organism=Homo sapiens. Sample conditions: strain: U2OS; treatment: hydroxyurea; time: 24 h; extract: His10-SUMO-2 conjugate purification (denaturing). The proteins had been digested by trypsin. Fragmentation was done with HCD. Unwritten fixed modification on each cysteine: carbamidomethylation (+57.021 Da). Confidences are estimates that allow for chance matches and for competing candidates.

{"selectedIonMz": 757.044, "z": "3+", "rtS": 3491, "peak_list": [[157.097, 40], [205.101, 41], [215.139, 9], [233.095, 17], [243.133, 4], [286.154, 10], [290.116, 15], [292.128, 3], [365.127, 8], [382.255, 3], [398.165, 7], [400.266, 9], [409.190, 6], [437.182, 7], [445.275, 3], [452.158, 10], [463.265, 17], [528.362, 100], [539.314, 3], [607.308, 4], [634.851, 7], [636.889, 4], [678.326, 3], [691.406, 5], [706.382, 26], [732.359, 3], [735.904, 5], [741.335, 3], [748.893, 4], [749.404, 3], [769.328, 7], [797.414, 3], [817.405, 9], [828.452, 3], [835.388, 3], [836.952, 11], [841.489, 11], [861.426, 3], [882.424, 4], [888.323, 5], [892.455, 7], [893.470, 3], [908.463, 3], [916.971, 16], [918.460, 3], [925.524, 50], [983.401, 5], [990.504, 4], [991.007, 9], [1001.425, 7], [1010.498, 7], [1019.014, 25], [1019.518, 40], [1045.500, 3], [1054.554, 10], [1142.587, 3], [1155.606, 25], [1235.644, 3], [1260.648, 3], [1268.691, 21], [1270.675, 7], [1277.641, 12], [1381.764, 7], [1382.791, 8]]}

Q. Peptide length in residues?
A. 19 residues in total.

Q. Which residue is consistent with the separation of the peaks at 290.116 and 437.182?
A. That is a gap of 147.066, so it matches phenylalanine (F) (residue mass 147.068).

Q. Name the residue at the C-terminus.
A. Residue: lysine (K).

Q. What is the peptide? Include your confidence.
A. TMGFCYQILTEPNADPRKK
Confidence: very high

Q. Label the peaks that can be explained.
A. 205.101 is a(2); 215.139 is int(LT); 233.095 is b(2); 290.116 is b(3); 292.128 is int(YQ); 365.127 is int(GFC); 382.255 is int(PRK); 398.165 is int(PNAD); 409.190 is a(4); 437.182 is b(4); 452.158 is int(CYQ); 463.265 is y(8)^2; 528.362 is y(4); 634.851 is y(11)^2; 691.406 is y(12)^2; 828.452 is y(14)-NH3^2; 836.952 is y(14)^2; 888.323 is b(7); 908.463 is y(15)-NH3^2; 916.971 is y(15)^2; 925.524 is y(8); 983.401 is b(8)-H2O; 990.504 is y(16)^2; 991.007 is y(16)^2 isotope; 1001.425 is b(8); 1010.498 is y(17)-NH3^2; 1019.014 is y(17)^2; 1019.518 is y(17)^2 isotope; 1054.554 is y(9); 1155.606 is y(10); 1268.691 is y(11); 1381.764 is y(12)

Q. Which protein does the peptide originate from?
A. Importin-7 (IPO7, O95373), residues 411 to 429.

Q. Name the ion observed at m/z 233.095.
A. The peak at m/z 233.095 is b(2): the first 2 residues (TM), charge 1+.

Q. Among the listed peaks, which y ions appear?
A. y4, y8, y9, y10, y11, y12, y14, y15, y16 and y17.

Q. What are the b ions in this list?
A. b2, b3, b4, b7 and b8.